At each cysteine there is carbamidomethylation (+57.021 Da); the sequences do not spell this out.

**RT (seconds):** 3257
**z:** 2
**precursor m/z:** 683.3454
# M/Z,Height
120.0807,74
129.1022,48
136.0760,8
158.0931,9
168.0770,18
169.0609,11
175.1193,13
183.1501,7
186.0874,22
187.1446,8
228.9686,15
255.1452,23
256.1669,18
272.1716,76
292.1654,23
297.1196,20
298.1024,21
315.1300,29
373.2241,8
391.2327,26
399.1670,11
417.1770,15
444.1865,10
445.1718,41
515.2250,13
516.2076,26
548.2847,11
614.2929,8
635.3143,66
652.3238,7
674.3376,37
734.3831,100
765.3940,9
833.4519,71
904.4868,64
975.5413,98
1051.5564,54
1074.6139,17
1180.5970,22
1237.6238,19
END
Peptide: QGEFAVVSFEPR
Confidence: high
Modifications: none
Molecular formula: C62H92N16O19
Intensity explained: 73%
Backbone bonds with an ion: 10 of 11
Neutral mass: 1364.676 Da
Order not fixed by the main ion series: F9-E10
Fragment matches:
  175.1193 y1 +R
  272.1716 y2 +P
  548.2847 y4 +FE
  635.3143 y5 +S
  734.3831 y6 +V
  833.4519 y7 +V
  904.4868 y8 +A
  1051.5564 y9 +F
  1180.5970 y10 +E
  1237.6238 y11 +G
  186.0874 b2 +QG
  315.1300 b3 +E
  255.1452 y2-NH3
  168.0770 b2-H2O
  169.0609 b2-NH3
  297.1196 b3-H2O
  298.1024 b3-NH3
  444.1865 b4-H2O
  445.1718 b4-NH3
  515.2250 b5-H2O
  516.2076 b5-NH3
  614.2929 b6-H2O
  158.0931 a2
  674.3376 p-H2O(2+)
  120.0807 immonium F

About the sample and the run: Sample conditions: organism: Metallosphaera javensis; material: whole cells; treatment: none (host monoculture). Peptides were produced with trypsin as the protease. The peptide ions were fragmented by HCD; the mass spectrometer was Orbitrap Exploris 480.